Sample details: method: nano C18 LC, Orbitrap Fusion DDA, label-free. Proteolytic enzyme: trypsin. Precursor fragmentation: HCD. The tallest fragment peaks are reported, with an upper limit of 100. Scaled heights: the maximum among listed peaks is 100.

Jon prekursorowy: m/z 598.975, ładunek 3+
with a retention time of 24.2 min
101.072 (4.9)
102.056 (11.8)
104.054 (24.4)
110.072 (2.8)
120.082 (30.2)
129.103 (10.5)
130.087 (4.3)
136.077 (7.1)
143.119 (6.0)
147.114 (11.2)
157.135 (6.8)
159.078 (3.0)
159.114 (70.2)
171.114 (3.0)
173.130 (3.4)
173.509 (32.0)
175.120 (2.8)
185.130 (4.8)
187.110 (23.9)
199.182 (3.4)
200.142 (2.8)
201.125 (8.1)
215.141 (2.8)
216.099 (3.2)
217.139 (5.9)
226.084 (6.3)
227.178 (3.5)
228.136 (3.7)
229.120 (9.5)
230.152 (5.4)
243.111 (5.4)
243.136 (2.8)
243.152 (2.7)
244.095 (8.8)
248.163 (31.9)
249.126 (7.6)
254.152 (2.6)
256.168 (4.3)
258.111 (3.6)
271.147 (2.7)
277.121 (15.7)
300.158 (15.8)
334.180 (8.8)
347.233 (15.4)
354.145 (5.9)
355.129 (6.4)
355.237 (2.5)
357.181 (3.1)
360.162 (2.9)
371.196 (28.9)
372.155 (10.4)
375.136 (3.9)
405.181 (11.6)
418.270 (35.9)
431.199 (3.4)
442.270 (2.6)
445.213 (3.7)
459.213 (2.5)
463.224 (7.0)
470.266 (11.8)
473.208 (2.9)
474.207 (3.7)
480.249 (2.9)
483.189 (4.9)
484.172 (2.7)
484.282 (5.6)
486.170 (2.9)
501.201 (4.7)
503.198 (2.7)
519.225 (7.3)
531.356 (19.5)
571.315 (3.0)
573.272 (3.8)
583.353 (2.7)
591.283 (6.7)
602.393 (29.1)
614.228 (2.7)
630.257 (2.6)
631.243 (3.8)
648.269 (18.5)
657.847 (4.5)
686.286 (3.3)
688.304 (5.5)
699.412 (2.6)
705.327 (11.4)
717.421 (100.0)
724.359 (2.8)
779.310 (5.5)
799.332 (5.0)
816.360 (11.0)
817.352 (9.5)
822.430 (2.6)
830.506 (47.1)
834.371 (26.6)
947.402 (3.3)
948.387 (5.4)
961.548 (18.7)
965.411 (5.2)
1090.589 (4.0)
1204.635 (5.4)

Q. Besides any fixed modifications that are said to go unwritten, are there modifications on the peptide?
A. Modifications to report: none.

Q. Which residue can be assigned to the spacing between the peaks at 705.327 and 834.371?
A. Subtraction gives 129.044, which matches the residue mass of glutamate (E) (129.043).

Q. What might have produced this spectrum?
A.
#1 SVFEQNEMIDAIAVTK (very strong)

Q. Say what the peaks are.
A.
  147.114 y1 +K
  248.163 y2 +T
  347.233 y3 +V
  418.270 y4 +A
  531.356 y5 +I
  602.393 y6 +A
  717.421 y7 +D
  830.506 y8 +I
  961.548 y9 +M
  1090.589 y10 +E
  1204.635 y11 +N
  187.110 b2 +SV
  334.180 b3 +F
  463.224 b4 +E
  591.283 b5 +Q
  705.327 b6 +N
  834.371 b7 +E
  965.411 b8 +M
  129.103 y1-H2O
  130.087 y1-NH3
  230.152 y2-H2O
  201.125 y4-NH3^2
  699.412 y7-H2O
  657.847 y12-H2O^2
  445.213 b4-H2O
  573.272 b5-H2O
  688.304 b6-NH3
  816.360 b7-H2O
  817.352 b7-NH3
  947.402 b8-H2O
  948.387 b8-NH3
  159.114 a2
  143.119 AV-CO internal
  157.135 AI-CO internal
  171.114 AV internal
  185.130 AI internal
  216.099 NE-CO internal
  226.084 NE-H2O internal
  229.120 ID internal
  243.111 QN internal
  244.095 NE internal
  249.126 FE-CO internal
  256.168 AIA internal
  258.111 EQ internal
  277.121 FE internal
  300.158 IDA internal
  354.145 EQN-H2O internal
  355.237 AIAV internal
  360.162 MID internal
  371.196 DAIA internal
  372.155 EQN internal
  375.136 NEM internal
  405.181 FEQ internal
  431.199 MIDA internal
  501.201 EQNE internal
  503.198 QNEM internal
  519.225 FEQN internal
  101.072 imm(Q)
  102.056 imm(E)
  104.054 imm(M)
  120.082 imm(F)

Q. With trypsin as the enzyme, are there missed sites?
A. No missed sites.

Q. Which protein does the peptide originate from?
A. Large ribosomal subunit protein uL3 (RPL3, P14126), residues 207 to 222.

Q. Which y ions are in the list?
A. y1, y2, y3, y4, y5, y6, y7, y8, y9, y10 and y11.

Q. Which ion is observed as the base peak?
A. m/z 717.421 corresponds to y7, i.e. the last 7 residues (DAIAVTK), charge 1+.